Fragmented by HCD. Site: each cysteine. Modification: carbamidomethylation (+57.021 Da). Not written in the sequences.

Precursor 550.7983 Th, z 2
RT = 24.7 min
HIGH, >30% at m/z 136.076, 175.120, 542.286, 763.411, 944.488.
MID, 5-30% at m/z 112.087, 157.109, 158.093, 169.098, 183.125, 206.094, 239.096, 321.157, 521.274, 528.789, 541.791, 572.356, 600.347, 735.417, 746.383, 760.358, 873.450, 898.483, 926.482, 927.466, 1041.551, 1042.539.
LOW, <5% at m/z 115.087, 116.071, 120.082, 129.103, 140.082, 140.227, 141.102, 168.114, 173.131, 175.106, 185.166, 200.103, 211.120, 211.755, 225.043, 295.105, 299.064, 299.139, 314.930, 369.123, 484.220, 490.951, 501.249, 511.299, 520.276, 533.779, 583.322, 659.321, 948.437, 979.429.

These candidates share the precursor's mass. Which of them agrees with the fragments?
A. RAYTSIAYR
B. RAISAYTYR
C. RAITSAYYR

C. Matched b and y ions by option: 5 for A, 6 for B and 9 for C.

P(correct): 99%
Peak assignments:
- y1, 175.12
- y3, 501.25
- y5, 659.32
- y6, 760.36
- y7, 873.45
- y8, 944.49
- b6, 600.35
- b7, 763.41
- b8, 926.48
- y1-H2O, 157.11
- y1-NH3, 158.09
- y2-NH3, 321.16
- y3-NH3, 484.22
- y8-NH3, 927.47
- b2-NH3, 211.12
- b5-H2O, 511.30
- b6-NH3, 583.32
- b7-NH3, 746.38
- a6, 572.36
- a7, 735.42
- a8, 898.48
- precursor-H2O 2+, 541.79
- precursor-NH3 2+, 542.29
- R-NH3 immonium, 112.09
- Y immonium, 136.08